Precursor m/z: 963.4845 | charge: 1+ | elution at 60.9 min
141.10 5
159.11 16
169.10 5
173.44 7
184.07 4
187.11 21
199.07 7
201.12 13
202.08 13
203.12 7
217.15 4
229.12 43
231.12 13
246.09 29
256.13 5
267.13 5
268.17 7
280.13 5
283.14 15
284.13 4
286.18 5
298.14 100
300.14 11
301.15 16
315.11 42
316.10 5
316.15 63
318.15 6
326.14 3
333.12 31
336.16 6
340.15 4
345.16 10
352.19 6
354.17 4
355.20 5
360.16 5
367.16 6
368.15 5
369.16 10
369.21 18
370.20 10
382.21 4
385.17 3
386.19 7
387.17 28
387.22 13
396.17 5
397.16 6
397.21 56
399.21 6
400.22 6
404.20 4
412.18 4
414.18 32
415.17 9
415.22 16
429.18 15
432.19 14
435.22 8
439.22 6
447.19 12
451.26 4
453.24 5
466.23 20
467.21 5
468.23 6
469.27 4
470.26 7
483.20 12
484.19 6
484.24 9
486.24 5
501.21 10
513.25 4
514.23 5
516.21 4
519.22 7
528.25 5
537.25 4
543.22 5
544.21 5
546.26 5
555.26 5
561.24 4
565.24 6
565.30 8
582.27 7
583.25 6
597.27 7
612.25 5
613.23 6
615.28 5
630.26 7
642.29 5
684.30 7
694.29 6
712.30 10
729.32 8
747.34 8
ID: VESVMNSVV [0.99]
PTMs: none
Monoisotopic mass: 962.4743 Da
Mass error: +3.1 ppm
Share of listed intensity explained: 37%
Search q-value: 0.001
Protein match: Eukaryotic translation initiation factor 3 subunit M (EIF3M, Q7L2H7)
Protein's organism: Homo sapiens
Stretches of unproven order: V1-E2, N6-S7
Peak identities: 316.15 is b3, 397.21 is b4-H2O, 229.12 is b2, 315.11 is int. MNS-H2O, 333.12 is int. MNS, 301.15 is int. NSV, 415.22 is b4, 283.14 is int. NSV-H2O, 432.19 is int. SVMN, 201.12 is a2, 387.22 is a4, 447.19 is int. ESVM, 300.14 is int. SVM-H2O, 345.16 is int. VMN, 729.32 is b7-H2O, 747.34 is b7, 318.15 is int. SVM, 400.22 is y4-H2O, 286.18 is y3-H2O, 528.25 is b5-H2O, 546.26 is b5, 642.29 is b6-H2O, 217.15 is y2

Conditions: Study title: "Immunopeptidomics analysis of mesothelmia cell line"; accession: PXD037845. The sample comes from Homo sapiens. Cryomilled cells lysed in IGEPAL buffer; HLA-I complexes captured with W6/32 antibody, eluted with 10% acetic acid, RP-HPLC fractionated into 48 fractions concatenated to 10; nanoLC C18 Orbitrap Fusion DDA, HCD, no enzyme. Digestion enzyme: none used. Instrument of acquisition: Orbitrap Fusion.